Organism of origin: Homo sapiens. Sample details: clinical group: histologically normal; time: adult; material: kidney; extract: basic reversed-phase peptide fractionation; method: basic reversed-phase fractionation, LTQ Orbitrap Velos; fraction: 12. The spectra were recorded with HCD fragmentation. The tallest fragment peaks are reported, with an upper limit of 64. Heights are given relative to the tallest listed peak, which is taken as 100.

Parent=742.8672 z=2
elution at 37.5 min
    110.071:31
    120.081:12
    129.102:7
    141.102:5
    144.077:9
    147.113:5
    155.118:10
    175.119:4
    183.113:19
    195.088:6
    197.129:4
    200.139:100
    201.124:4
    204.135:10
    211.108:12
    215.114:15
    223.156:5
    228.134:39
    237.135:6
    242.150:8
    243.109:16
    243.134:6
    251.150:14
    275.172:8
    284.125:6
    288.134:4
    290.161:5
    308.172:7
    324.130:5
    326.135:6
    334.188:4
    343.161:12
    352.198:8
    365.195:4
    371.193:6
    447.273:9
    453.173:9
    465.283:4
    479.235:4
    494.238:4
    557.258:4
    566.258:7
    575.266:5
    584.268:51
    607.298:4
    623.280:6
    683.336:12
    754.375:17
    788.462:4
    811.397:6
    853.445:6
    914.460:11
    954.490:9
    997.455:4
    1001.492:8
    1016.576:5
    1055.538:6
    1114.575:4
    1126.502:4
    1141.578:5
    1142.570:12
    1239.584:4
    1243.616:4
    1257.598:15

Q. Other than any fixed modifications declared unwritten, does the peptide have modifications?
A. The answer is no.

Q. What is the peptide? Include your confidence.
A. NLDSTTVAVHGEEI
Chance of being right: 0.99

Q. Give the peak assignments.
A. 200.139 a2+ | 584.268 y5+ | 228.134 b2+ | 110.071 immonium H | 183.113 int(TV-H2O) | 754.375 y7+ | 1257.598 y12+ | 211.108 b2-NH3+ | 683.336 y6+ | 343.161 b3+ | 1142.570 y11+ | 453.173 int(HGEE) | 954.490 y9+ | 308.172 int(AVH) | 566.258 y5-H2O+ | 1055.538 y10+ | 853.445 y8+ | 243.134 y2-H2O+ | 326.135 b3-NH3+ | 237.135 int(VH) | 195.088 int(HG) | 324.130 int(HGE) | 201.124 int(TV) | 365.195 int(AVHG) | 1239.584 y12-H2O+

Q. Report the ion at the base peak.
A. The identity of the m/z 200.139 peak is a2+: the first 2 residues (NL), charge 1+, minus CO.

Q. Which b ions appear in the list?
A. b2 and b3.

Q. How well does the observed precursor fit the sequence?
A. The computed m/z is 742.8650; the error is therefore +3.0 ppm.

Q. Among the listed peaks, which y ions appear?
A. y5, y6, y7, y8, y9, y10, y11 and y12.